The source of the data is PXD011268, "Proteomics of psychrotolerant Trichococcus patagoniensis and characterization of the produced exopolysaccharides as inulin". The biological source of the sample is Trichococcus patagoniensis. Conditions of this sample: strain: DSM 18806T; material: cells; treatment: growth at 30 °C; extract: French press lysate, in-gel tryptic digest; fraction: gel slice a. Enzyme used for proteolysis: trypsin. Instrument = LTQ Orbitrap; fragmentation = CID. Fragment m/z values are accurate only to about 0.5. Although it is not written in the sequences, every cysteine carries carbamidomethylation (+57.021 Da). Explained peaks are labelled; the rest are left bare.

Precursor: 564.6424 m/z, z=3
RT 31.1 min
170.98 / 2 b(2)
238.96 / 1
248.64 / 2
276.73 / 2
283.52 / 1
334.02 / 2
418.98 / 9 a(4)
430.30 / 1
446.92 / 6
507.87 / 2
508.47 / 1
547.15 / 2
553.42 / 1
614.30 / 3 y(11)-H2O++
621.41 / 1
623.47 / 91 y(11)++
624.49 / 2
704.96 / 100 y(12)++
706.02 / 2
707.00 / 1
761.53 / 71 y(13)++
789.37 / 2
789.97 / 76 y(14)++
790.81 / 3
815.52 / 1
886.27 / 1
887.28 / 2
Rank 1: LGLYPCELKEGTLAK
Posterior probability: 0.90
PTMs: only the fixed ones; Elemental formula: C76H126N18O23S; Matched intensity: 90%; Protein match: CTP synthase (pyrG, A0A2T5IF39); Location: 434-448; Measured neutral mass: 1690.905 Da